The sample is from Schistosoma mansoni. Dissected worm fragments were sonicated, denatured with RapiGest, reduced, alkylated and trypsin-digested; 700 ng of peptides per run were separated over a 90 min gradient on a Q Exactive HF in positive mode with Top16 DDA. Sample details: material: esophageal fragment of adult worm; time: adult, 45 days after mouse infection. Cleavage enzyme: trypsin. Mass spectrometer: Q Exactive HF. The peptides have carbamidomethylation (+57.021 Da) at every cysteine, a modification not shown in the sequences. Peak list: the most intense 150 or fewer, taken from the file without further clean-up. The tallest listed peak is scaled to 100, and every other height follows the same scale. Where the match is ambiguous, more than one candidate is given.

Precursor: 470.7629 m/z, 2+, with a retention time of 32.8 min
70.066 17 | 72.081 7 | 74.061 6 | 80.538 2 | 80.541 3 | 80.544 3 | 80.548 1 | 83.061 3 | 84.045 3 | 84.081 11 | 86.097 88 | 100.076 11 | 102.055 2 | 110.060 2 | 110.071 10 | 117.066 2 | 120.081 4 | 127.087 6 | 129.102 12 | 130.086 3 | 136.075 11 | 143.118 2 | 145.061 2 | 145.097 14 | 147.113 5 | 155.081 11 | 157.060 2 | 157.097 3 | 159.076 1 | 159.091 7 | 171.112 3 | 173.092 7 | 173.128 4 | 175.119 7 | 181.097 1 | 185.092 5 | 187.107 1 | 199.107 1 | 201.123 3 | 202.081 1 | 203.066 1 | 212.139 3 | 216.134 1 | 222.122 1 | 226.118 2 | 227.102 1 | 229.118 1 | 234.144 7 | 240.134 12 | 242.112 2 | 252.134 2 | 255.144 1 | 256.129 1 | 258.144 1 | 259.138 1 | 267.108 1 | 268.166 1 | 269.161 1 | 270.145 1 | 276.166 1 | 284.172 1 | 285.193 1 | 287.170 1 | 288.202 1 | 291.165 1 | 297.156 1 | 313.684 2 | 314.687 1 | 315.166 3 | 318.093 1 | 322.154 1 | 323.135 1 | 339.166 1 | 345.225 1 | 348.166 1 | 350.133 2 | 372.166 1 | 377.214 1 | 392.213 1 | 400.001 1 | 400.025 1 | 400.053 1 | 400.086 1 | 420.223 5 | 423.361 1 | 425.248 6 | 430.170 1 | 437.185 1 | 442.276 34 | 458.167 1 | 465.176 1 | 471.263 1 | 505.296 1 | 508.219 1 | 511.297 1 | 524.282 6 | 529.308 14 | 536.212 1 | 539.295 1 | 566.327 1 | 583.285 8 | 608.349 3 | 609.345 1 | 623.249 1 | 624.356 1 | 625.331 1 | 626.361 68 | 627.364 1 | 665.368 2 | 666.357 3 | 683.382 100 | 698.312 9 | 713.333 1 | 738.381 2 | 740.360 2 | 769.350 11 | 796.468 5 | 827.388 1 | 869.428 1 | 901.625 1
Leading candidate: GSLGPSPGLR (prob. 0.99)
Modified residues: none; Matched intensity: 64%; Backbone bonds with an ion: 8 of 9; Protein: TIR domain-containing protein (A0A5K4F3K7); Measured neutral mass: 939.511 Da
Interpreted peaks: 175.119 = y1+; 288.202 = y2+; 345.225 = y3+; 442.276 = y4+; 529.308 = y5+; 626.361 = y6+; 313.684 = y6++; 683.382 = y7+; 796.468 = y8+; 145.061 = b2+; 258.144 = b3+; 315.166 = b4+; 425.248 = y4-NH3+; 511.297 = y5-H2O+; 608.349 = y6-H2O+; 665.368 = y7-H2O+; 666.357 = y7-NH3+; 240.134 = b3-H2O+; 297.156 = b4-H2O+; 117.066 = a2+; 287.170 = a4+; 127.087 = internal GP-CO; 143.118 = internal LG-CO; 155.081 = internal GP; 157.097 = internal PS-CO; 171.112 = internal LG; 173.128 = internal SL-CO; 185.092 = internal PS; 201.123 = internal SL; 242.112 = internal GPS; 268.166 = internal LGP; 339.166 = internal GPSP; 70.066 = imm. P; 86.097 = imm. L/I; 627.364 = y6+ M+1
Apparently also in the isolation window: ATADYWSK, 2+, precursor 471.22. Ions: 147.113 = y1+; 173.092 = b2+; 234.144 = y2+; 420.223 = y3+; 583.285 = y4+; 698.312 = y5+; 769.350 = y6+